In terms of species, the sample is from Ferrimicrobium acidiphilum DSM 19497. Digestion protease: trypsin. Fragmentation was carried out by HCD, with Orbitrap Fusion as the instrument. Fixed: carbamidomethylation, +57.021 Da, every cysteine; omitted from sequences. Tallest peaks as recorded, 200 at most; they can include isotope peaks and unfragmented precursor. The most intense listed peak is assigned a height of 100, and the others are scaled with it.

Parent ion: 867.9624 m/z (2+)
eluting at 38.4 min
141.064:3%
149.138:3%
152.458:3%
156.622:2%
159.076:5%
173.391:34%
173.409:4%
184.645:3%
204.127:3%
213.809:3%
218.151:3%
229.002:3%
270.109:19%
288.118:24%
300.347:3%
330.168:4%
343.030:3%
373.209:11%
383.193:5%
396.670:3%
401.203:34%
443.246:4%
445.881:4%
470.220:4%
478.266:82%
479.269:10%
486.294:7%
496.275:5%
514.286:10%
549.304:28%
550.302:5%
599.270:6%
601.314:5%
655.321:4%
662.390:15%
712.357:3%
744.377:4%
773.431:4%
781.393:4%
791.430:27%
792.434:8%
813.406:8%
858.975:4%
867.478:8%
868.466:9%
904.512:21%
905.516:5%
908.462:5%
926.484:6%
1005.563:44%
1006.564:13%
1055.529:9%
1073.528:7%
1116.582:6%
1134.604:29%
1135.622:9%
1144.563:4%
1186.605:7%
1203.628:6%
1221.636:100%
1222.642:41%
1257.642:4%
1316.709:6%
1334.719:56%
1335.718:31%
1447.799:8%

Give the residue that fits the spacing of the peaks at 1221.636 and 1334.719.
Spacing 113.083 -> leucine or isoleucine (L/I), residue mass 113.084.

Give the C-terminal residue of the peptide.
K, that is, lysine.

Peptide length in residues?
Residue count: 16.

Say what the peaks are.
218.151 -> y2+ +AK, 478.266 -> y4+ +PY, 549.304 -> y5+ +A, 662.390 -> y6+ +L, 791.430 -> y7+ +E, 904.512 -> y8+ +L, 1005.563 -> y9+ +T, 1134.604 -> y10+ +E, 1221.636 -> y11+ +S, 1334.719 -> y12+ +L, 1447.799 -> y13+ +I, 159.076 -> b2+ +AS, 288.118 -> b3+ +E, 401.203 -> b4+ +I, 514.286 -> b5+ +L, 601.314 -> b6+ +S, 1073.528 -> b10+, 1116.582 -> y10-H2O+, 1203.628 -> y11-H2O+, 1316.709 -> y12-H2O+, 141.064 -> b2-H2O+, 270.109 -> b3-H2O+, 383.193 -> b4-H2O+, 496.275 -> b5-H2O+, 712.357 -> b7-H2O+, 813.406 -> b8-H2O+, 926.484 -> b9-H2O+, 1055.529 -> b10-H2O+, 373.209 -> a4+, 486.294 -> a5+, 330.168 -> int. SEI, 443.246 -> int. SEIL, 479.269 -> y4+ M+1, 550.302 -> y5+ M+1, 792.434 -> y7+ M+1, 905.516 -> y8+ M+1, 1006.564 -> y9+ M+1, 1222.642 -> y11+ M+1, 1335.718 -> y12+ M+1

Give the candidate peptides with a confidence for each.
1. ASEILSETLELAPYAK 99%